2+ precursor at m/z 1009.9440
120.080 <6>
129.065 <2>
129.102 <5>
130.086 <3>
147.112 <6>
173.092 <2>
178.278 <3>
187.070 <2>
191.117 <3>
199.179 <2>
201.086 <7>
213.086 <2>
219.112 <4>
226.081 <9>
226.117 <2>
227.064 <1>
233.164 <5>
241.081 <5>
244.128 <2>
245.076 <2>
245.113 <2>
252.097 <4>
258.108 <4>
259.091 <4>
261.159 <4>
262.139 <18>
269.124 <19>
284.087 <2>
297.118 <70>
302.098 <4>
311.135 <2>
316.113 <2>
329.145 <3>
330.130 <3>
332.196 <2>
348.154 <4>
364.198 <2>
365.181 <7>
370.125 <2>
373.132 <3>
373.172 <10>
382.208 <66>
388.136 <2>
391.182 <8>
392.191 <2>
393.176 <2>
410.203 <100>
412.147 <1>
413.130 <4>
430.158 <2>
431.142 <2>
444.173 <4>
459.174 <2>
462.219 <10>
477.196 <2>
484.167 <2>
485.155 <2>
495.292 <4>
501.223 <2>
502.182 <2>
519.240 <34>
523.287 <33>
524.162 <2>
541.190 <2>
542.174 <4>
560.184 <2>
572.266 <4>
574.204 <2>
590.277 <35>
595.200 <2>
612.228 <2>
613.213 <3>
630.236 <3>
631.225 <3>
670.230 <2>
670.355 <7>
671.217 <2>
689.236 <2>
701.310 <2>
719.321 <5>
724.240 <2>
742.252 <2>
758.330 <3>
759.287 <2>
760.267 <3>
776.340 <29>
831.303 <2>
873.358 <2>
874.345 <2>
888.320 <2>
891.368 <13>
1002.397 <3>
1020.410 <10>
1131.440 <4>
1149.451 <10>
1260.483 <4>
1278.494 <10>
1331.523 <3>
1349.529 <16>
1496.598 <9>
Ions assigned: Imm-F (120.080), internal-AG (129.065), y1-H2O+ (129.102), y1-NH3+ (130.086), y1+ (147.112), internal-AE-CO (173.092), internal-GE (187.070), internal-FA-CO (191.117), internal-AE (201.086), internal-FA (219.112), b2+ (226.081), internal-ED-H2O (227.064), internal-LF-CO (233.164), internal-EE-H2O (241.081), y2-H2O+ (244.128), internal-ED (245.076), y2-NH3+ (245.113), internal-GEA (258.108), internal-EE (259.091), internal-LF (261.159), y2+ (262.139), a3+ (269.124), internal-EDG-H2O (284.087), b3+ (297.118), internal-EDG (302.098), internal-AED (316.113), internal-EAGA (329.145), internal-AEE (330.130), internal-LFA (332.196), internal-FAE (348.154), internal-EEE-H2O (370.125), internal-DGEA (373.132), y3-H2O+ (373.172), a4+ (382.208), internal-EEE (388.136), y3+ (391.182), b4-H2O+ (392.191), b4-NH3+ (393.176), b4+ (410.203), internal-EEDG (431.142), internal-AEEE (459.174), y4+ (462.219), internal-FAEE (477.196), a5+ (495.292), y5+ (519.240), b5+ (523.287), y6-H2O+ (572.266), y6+ (590.277), b6+ (670.355), y7-H2O+ (701.310), y7+ (719.321), y8-H2O+ (758.330), y8+ (776.340), y9-H2O+ (873.358), y9-NH3+ (874.345), y9+ (891.368), y10-H2O+ (1002.397), y10+ (1020.410), y11-H2O+ (1131.440), y11+ (1149.451), y12-H2O+ (1260.483), y12+ (1278.494), y13-H2O+ (1331.523), y13+ (1349.529), y14+ (1496.598)
Proposed sequence: (-17.03)-QNALLFAEEEDGEAGAEDK - firm
Molecular formula: C85H127N21O36; Calculated mass: 2017.8753 Da; Matched intensity: 89%; Backbone bonds with an ion: 17 of 18; Source protein: Neurosecretory protein VGF (VGF, O15240); Order not shown by the fragments: Q1-N2

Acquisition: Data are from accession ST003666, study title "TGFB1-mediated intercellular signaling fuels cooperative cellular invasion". The biological material was derived from Homo sapiens. Experimental condition: material: conditioned medium; strain: leader subpopulation. Digestion: trypsin. Acquired on Thermo Orbitrap Fusion Lumos Tribrid with HCD.